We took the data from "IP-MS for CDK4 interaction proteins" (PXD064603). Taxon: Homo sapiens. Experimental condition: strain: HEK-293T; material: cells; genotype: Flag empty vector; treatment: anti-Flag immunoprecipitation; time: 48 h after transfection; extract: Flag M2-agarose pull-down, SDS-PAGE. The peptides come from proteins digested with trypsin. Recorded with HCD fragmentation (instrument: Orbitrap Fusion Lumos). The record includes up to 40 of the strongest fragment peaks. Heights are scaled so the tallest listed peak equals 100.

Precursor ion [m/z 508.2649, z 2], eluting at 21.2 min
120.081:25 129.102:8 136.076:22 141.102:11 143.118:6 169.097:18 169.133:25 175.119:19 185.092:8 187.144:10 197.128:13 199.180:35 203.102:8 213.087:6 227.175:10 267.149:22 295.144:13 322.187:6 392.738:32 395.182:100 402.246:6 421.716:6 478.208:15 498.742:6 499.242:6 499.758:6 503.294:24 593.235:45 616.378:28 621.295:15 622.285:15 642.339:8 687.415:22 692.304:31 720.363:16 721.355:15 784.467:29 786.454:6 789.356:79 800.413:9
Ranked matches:
1) LLPVDC(+71.04)ER (0.75)
Peaks accounted for:
* 169.133 = internal-PV-CO
* 175.119 = y1
* 197.128 = internal-PV
* 199.180 = a2
* 227.175 = b2
* 395.182 = y6²⁺
* 478.208 = y3
* 499.758 = precursor-NH3²⁺
* 593.235 = y4
* 692.304 = y5
* 789.356 = y6